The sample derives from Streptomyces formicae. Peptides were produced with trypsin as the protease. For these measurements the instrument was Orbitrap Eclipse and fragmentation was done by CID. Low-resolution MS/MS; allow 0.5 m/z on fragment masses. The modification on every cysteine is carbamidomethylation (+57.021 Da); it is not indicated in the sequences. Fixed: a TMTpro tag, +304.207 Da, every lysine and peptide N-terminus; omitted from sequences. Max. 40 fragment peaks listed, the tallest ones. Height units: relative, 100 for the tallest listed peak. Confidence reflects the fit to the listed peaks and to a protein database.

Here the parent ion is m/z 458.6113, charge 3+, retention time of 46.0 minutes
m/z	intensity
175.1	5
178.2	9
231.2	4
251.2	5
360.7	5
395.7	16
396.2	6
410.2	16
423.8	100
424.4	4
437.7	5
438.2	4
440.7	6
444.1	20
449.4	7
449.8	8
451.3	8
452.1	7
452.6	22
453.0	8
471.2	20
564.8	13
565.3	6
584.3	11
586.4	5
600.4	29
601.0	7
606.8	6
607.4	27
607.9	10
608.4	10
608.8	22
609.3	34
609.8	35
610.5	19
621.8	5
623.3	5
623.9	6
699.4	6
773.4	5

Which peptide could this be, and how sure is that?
{"RTVELPAGAR": "99%"}

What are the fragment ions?
175.1	y1
231.2	b1++
395.7	b4++
471.2	y5
564.8	b8++
584.3	y6
600.4	b9++
773.4	b4-NH3

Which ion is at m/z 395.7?
The signal at m/z 395.7 is annotated b4++: the first 4 residues (RTVE), charge 2+.

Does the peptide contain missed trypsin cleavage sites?
Cleavage was missed after R1, for a total of 1.